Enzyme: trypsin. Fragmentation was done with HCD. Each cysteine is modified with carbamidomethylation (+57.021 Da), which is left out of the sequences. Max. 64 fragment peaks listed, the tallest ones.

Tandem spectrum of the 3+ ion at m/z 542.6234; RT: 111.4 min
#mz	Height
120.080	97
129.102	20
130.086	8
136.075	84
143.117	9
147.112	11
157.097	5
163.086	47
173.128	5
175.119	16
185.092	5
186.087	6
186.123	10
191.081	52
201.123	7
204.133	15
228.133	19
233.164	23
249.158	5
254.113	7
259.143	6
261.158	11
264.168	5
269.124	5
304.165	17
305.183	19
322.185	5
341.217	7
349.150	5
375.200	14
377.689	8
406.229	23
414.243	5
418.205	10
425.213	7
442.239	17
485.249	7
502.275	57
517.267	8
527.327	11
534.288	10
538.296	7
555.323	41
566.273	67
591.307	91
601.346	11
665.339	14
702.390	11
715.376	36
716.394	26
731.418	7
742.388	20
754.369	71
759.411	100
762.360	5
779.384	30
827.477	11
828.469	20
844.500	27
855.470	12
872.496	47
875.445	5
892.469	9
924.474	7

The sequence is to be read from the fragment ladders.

The precursor is at m/z 542.6234, its charge is 3+, and its neutral mass is 1624.848 Da.

The y series is read from the C-terminus and starts from water plus a proton (19.018):
y1 147.112: +128.094 = K
y2 204.133: +57.021 = G
y3 305.183: +101.050 = T
y4 406.229: +101.046 = T
y5 534.288: +128.059 = Q
y6 591.307: +57.019 = G
y7 754.369: +163.062 = Y
y9 924.474: +170.105 = maybe A + V, or G + L/I; order not shown
From the last y ion to the whole peptide (MH+): 701.38 = an unassigned stretch

b fragments, read from the N-terminus, starting with one proton (1.007):
b? 157.097: +156.090 = maybe R, or G + V; order not shown
b? 442.239: +285.142 = maybe E + R, or V + W; order not shown
b? 555.323: +113.084 = L/I
b? 702.390: +147.067 = F
b? 759.411: +57.021 = G
b? 872.496: +113.085 = L/I

Sequence with mass gaps: [156.090 Da][285.142 Da]LFGLYGQTTGK. Leu and Ile weigh the same, so both are written L.

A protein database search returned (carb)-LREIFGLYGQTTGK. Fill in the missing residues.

(carb)-L weighs 156.090, for the gap of 156.090.
RE weighs 285.144, for the gap of 285.142.
Total: 1624.857 Da calculated, 1624.848 Da from the precursor.

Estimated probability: 0.99
Peak annotations:
- 120.080: immonium F
- 129.102: a1
- 130.086: y1-NH3
- 136.075: immonium Y
- 147.112: y1
- 157.097: b1
- 186.087: internal GQ
- 186.123: y2-H2O
- 204.133: y2
- 233.164: internal IF-CO
- 261.158: internal IF
- 305.183: y3
- 349.150: internal YGQ
- 377.689: y7²⁺
- 406.229: y4
- 414.243: a3
- 425.213: b3-NH3
- 442.239: b3
- 527.327: a4
- 534.288: y5
- 538.296: b4-NH3
- 555.323: b4
- 591.307: y6
- 702.390: b5
- 731.418: a6
- 742.388: b6-NH3
- 754.369: y7
- 759.411: b6
- 844.500: a7
- 855.470: b7-NH3
- 872.496: b7
- 924.474: y9